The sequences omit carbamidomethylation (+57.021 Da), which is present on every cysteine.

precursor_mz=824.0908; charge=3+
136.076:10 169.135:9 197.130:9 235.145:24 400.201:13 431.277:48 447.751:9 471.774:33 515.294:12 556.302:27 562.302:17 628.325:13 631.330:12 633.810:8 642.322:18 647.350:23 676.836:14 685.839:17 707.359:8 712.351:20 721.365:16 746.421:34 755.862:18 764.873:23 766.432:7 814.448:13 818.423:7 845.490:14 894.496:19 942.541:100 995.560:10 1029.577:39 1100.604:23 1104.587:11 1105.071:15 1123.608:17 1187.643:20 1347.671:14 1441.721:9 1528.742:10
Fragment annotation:
431.277 → y3
647.350 → y5
746.421 → y6
845.490 → y7
942.541 → y8
471.774 → y8 2+
1029.577 → y9
515.294 → y9 2+
1100.604 → y10
1187.643 → y11
1347.671 → y12
1104.587 → y19 2+
400.201 → b3
556.302 → b4
766.432 → b6
894.496 → b7
447.751 → b7 2+
995.560 → b8
1123.608 → b9
562.302 → b9 2+
642.322 → b10 2+
685.839 → b11 2+
1441.721 → b12
721.365 → b12 2+
1528.742 → b13
764.873 → b13 2+
633.810 → b10-NH3 2+
676.836 → b11-H2O 2+
712.351 → b12-H2O 2+
755.862 → b13-H2O 2+
235.145 → a2
818.423 → p-NH3 3+
169.135 → internal PV-CO
197.130 → internal PV
136.076 → imm. Y
Proposed peptide: YVHRPLQTQCSASPVVTDQRK (prob. 0.99)
Modified residues: only the fixed ones | Molecular formula: C105H172N34O33S | Monoisotopic mass: 2469.2547 Da | Matched intensity: 92% | Cleavages seen: 15 of 20 | Source protein: Two-component response regulator-like APRR5 (APRR5, Q6LA42) | Position in protein: 326-346 | Species: Arabidopsis thaliana

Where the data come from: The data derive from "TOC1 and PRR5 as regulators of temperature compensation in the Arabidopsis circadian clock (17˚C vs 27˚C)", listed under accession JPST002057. The sample was prepared from Arabidopsis thaliana. Protein cleavage by trypsin. Spectra were recorded on Orbitrap Exploris 480 using HCD fragmentation.